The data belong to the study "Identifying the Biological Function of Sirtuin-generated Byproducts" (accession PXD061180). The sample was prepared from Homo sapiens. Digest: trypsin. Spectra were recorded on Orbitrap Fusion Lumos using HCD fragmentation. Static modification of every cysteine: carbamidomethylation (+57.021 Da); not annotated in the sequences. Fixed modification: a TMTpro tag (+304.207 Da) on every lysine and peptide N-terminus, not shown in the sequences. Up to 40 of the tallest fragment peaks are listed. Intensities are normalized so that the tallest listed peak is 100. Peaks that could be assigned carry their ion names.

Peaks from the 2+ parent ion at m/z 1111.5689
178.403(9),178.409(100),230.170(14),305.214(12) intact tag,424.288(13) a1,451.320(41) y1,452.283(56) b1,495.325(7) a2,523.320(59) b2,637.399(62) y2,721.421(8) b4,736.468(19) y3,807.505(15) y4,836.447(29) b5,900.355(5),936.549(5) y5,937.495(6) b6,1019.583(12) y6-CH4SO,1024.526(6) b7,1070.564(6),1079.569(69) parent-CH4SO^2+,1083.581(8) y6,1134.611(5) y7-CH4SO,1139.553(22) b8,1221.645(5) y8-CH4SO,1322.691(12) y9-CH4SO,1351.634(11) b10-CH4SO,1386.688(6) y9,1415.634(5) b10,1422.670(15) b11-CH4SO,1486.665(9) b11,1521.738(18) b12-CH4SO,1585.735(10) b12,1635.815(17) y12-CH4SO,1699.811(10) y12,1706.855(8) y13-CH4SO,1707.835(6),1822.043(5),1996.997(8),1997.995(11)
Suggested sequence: FAPTDTSDM[+15.9949]EAVWK (0.99)
Mods: oxidation on M9
Calculated mass: 2221.1222 Da
Error: +0.5 ppm
Intensity explained: 78%
Bonds covered: 12 of 13
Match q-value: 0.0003
Source protein: Vesicle-associated membrane protein-associated protein B/C (VAPB, O95292)
Residues: 94-107
Taxon: Homo sapiens
Order taken from the database: P3-T4